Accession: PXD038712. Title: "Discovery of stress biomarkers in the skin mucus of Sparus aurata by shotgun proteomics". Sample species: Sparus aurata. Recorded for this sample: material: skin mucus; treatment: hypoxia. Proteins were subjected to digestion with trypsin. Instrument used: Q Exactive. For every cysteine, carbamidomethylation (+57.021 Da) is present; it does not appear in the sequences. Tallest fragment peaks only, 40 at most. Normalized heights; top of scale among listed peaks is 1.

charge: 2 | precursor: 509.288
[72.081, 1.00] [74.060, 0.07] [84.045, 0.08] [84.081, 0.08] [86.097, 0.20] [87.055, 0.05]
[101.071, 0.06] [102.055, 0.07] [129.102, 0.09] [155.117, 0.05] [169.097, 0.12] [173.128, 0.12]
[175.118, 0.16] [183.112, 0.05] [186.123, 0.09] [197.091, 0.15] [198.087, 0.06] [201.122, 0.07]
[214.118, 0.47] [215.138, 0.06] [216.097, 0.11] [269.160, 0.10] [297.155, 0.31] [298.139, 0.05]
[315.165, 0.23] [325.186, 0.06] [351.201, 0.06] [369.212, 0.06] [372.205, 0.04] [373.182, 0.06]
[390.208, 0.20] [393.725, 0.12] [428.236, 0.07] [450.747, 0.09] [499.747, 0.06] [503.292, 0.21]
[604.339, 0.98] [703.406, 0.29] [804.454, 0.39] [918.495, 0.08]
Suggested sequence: VNTVTITNR, near certain
Calculated monoisotopic mass: 1016.5615 Da; Order not fixed by the main ion series: T7-N8
Marked peaks:
175.118,y1
390.208,y3
503.292,y4
604.339,y5
703.406,y6
804.454,y7
918.495,y8
214.118,b2
315.165,b3
373.182,y3-NH3
393.725,y7-H2O(2+)
450.747,y8-H2O(2+)
197.091,b2-NH3
297.155,b3-H2O
298.139,b3-NH3
186.123,a2
173.128,int(TV-CO)
183.112,int(TV-H2O)
198.087,int(NT-H2O)
201.122,int(TV)
215.138,int(TI)
216.097,int(NT)
72.081,imm V
74.060,imm T
86.097,imm L/I
87.055,imm N